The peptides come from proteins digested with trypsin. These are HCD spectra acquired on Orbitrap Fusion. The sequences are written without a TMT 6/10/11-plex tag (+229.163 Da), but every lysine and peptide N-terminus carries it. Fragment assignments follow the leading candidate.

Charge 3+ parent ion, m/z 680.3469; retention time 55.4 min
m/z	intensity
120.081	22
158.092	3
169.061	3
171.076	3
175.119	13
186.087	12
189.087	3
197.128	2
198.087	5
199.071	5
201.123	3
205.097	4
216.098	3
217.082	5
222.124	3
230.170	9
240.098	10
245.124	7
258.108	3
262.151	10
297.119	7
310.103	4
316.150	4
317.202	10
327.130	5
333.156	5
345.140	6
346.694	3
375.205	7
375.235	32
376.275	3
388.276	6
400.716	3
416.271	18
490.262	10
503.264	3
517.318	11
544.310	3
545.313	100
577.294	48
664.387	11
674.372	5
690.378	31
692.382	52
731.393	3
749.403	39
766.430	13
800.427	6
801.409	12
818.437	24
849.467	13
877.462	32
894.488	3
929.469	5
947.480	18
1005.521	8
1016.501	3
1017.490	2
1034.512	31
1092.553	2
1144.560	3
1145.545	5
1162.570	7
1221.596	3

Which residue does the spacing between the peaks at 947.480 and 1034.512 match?
The step is 87.032; serine (S) has residue mass 87.032 and matches it.

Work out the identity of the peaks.
175.119 y1, 262.151 y2, 375.235 y3, 490.262 y4, 577.294 y5, 690.378 y6, 818.437 y7, 947.480 y8, 1034.512 y9, 1162.570 y10, 317.202 b1, 416.271 b2, 545.313 b3, 692.382 b4, 749.403 b5, 877.462 b6, 1005.521 b7, 1092.553 b8, 1221.596 b9, 158.092 y1-NH3, 245.124 y2-NH3, 800.427 y7-H2O, 801.409 y7-NH3, 400.716 y7-H2O++, 929.469 y8-H2O, 1016.501 y9-H2O, 1017.490 y9-NH3, 1144.560 y10-H2O, 1145.545 y10-NH3, 674.372 b4-H2O, 731.393 b5-H2O, 388.276 a2, 517.318 a3, 664.387 a4, 849.467 a6, 186.087 int GQ, 189.087 int SE-CO, 198.087 int QS-H2O, 199.071 int SE-H2O, 201.123 int IS, 205.097 int FG, 216.098 int QS, 217.082 int SE, 240.098 int EQ-H2O, 258.108 int EQ, 316.150 int ISD, 327.130 int QSE-H2O, 333.156 int FGQ, 345.140 int QSE, 120.081 immonium F, 230.170 tag ion

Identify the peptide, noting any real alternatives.
SVEFGQQSEQISDISR, 99%

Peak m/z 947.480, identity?
The annotation at m/z 947.480 is y8, which stands for the last 8 residues (EQISDISR), charge 1+.

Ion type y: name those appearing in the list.
y1, y2, y3, y4, y5, y6, y7, y8, y9 and y10.

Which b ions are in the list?
b1, b2, b3, b4, b5, b6, b7, b8 and b9.